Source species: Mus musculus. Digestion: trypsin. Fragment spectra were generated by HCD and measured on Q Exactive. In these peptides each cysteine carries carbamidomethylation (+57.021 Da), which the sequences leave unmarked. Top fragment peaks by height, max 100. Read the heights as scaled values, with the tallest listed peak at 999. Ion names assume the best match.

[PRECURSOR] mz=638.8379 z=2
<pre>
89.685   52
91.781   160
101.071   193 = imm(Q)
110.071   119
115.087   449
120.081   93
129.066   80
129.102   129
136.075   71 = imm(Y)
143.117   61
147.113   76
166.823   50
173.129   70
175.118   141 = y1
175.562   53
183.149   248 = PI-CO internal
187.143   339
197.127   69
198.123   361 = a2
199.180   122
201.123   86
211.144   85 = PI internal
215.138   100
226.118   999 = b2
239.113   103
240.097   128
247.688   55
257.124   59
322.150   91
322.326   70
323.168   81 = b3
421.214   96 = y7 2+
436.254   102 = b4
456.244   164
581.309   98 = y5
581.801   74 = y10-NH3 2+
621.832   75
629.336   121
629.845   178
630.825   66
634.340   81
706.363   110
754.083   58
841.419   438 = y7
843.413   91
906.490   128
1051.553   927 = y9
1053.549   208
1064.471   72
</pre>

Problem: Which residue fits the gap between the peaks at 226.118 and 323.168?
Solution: The gap equals 97.050 and corresponds to proline (P), which has a residue mass of 97.053.

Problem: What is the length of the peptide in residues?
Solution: Residues: 11.

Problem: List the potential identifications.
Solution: PQPIPYVYGSR
Posterior probability: 98%
Could also be: none

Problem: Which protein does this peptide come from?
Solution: Glucose-6-phosphate 1-dehydrogenase X (G6pdx, Q00612), residues 477 to 487.